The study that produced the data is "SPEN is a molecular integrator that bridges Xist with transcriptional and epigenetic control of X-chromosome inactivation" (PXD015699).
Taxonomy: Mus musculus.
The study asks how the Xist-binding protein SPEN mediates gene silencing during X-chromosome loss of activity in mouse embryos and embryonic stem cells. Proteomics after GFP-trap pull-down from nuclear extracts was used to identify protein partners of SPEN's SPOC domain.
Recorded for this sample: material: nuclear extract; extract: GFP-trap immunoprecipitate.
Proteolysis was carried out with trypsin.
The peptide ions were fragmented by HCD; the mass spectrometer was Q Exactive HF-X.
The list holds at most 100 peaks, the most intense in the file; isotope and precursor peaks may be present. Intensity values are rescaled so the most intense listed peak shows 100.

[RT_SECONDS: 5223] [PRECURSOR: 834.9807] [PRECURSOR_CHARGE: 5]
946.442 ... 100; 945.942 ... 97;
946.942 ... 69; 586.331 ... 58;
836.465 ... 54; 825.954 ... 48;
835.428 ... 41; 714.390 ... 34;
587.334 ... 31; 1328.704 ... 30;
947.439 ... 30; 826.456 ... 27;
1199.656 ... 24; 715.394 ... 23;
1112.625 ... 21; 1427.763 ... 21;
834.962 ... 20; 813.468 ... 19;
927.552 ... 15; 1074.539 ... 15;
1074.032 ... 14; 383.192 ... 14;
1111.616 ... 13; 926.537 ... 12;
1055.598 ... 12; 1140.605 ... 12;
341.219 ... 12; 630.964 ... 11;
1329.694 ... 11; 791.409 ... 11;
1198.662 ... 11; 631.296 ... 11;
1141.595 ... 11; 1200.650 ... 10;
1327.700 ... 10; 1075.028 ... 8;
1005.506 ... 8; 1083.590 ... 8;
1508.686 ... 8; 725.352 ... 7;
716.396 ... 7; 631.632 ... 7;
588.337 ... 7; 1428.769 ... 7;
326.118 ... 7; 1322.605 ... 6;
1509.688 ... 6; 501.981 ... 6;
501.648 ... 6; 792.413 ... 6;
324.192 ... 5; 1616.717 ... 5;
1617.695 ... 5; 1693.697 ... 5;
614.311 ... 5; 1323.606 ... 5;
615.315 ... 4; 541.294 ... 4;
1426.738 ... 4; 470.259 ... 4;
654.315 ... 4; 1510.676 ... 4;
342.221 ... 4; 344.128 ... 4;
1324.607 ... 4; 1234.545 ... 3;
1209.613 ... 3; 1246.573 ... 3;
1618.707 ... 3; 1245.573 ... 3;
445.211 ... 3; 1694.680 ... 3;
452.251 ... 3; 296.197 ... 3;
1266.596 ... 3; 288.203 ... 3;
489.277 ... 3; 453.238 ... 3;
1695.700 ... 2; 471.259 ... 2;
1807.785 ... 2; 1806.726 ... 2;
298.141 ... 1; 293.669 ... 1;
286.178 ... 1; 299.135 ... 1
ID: LAMEQEQMGKDESSEIEMTIPGLDWGMEEVMQKDQK (weak)
Measured neutral mass: 4169.867 Da
Matched peaks: 946.442 y16++ isotope | 945.942 y16++ | 946.942 y16++ 2nd isotope | 947.439 y16++ 3rd isotope | 383.192 int PGLD | 630.964 y16+++ | 631.296 y16+++ isotope | 1005.506 y8+ | 1508.686 y12+ | 631.632 y16+++ 2nd isotope | 1322.605 y11+ | 1509.688 y12+ isotope | 1693.697 b15+ | 1323.606 y11+ isotope | 1324.607 y11+ 2nd isotope | 445.211 b4+